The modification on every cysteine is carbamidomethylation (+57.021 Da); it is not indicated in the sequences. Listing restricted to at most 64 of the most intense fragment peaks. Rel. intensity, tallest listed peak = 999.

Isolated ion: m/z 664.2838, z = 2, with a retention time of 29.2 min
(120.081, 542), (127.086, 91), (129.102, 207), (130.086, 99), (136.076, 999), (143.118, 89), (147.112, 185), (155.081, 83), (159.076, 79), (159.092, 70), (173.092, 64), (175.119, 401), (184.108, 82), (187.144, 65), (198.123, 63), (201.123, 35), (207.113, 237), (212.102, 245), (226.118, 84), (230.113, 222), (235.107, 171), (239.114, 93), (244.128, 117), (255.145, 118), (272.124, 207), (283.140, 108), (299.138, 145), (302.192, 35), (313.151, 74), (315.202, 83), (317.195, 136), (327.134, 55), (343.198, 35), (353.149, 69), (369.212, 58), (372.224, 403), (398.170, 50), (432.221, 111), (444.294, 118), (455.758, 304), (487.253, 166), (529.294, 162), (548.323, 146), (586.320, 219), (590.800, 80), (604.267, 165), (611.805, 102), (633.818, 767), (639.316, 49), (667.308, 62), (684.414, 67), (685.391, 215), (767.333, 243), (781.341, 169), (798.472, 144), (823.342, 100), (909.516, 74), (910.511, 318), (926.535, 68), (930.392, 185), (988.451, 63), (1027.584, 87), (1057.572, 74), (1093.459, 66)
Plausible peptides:
1. YAYYYGDDAAR (confidence 0.99)
Modified residues: none
Molecular formula: C61H78N14O20
Calculated mass: 1326.5517 Da
Share of listed intensity explained: 27%
Protein's organism: Phaeodactylum tricornutum
Assigned peaks: {"Imm-Y": 136.08, "y1": 175.12, "a2": 207.11, "b2": 235.11, "y3": 317.20, "b3": 398.17, "y4": 432.22, "y6": 604.27, "y7": 767.33, "y8": 930.39, "y9": 1093.46}

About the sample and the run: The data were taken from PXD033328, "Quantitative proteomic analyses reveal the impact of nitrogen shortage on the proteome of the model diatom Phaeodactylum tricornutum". Source species: Phaeodactylum tricornutum. 20 µg protein stacked in NuPAGE gel, in-gel trypsin digestion, tip-based strong cation exchange into 4 fractions, C18 desalting; nanoLC (Reprosil C18, 140 min gradient) on Q Exactive HF, data-dependent MS/MS. The protease used was trypsin. The spectra come from Q Exactive HF, and fragmentation was by HCD.